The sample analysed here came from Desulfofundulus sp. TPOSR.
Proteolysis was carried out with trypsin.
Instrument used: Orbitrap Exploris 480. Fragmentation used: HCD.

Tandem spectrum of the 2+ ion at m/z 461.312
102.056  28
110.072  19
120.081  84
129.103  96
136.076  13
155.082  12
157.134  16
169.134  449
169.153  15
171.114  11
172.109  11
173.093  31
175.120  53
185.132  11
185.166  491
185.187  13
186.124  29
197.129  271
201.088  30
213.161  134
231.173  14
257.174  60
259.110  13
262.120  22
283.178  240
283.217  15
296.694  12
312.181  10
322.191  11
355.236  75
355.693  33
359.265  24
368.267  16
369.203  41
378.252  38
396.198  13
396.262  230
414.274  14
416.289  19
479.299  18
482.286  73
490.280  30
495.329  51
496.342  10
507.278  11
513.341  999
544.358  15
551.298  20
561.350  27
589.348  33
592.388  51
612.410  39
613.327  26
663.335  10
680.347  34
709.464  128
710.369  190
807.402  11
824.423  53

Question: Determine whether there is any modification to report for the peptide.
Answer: Nope.

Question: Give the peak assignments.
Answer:
155.082,internal PG
169.134,internal PV-CO
185.166,a2+
186.124,internal GK
197.129,internal PV
213.161,b2+
231.173,y2+
257.174,y5++
283.178,internal PGK
355.236,y7++
359.265,y3+
396.262,internal PGKL
416.289,y4+
479.299,internal PVPGK
513.341,y5+
592.388,internal PVPGKL
612.410,y6+
709.464,y7+

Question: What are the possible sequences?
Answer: VIPVPGKLV
Assignment confidence: 99%

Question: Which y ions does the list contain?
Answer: y2, y3, y4, y5, y6 and y7.